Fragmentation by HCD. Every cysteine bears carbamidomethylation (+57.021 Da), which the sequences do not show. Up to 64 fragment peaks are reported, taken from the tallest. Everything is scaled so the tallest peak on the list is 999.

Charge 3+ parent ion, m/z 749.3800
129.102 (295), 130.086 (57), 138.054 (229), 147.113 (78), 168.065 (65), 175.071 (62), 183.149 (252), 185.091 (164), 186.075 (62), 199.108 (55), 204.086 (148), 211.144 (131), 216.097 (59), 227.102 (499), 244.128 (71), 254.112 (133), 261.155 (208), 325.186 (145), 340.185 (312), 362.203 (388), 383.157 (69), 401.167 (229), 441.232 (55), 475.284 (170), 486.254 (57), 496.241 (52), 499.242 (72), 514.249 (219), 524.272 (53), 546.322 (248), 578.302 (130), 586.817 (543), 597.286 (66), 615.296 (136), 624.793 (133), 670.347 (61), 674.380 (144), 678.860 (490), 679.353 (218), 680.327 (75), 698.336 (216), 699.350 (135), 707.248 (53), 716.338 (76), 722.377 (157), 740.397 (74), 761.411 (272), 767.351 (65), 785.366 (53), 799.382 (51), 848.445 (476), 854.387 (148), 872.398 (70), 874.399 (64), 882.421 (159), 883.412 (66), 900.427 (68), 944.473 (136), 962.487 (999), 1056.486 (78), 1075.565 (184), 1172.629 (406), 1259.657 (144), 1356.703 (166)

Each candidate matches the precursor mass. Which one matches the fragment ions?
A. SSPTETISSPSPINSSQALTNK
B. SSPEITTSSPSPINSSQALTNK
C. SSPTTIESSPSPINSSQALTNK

Pick B, SSPEITTSSPSPINSSQALTNK. The number of matched b and y ions is 18 for A, 21 for B and 18 for C.

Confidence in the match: 90%
Labelled peaks: 129.102 y1-H2O, 130.086 y1-NH3, 147.113 y1, 175.071 b2, 183.149 PI-CO internal, 185.091 SP internal, 199.108 PE-CO internal, 211.144 PI internal, 216.097 SQ internal, 227.102 PE internal, 244.128 a3, 254.112 b3-H2O, 261.155 y2, 325.186 PIN internal, 340.185 PEI internal, 362.203 y3, 383.157 b4-H2O, 401.167 b4, 441.232 PEIT internal, 475.284 y4, 486.254 a5, 496.241 b5-H2O, 514.249 b5, 546.322 y5, 578.302 y11-NH3++, 586.817 y11++, 597.286 b6-H2O, 615.296 b6, 670.347 y13-NH3++, 674.380 y6, 678.860 y13++, 698.336 b7-H2O, 716.338 b7, 722.377 y14++, 761.411 y7, 785.366 b8-H2O, 848.445 y8, 872.398 b9-H2O, 944.473 y9-H2O, 962.487 y9, 1056.486 b11-H2O, 1075.565 y10, 1172.629 y11, 1259.657 y12, 1356.703 y13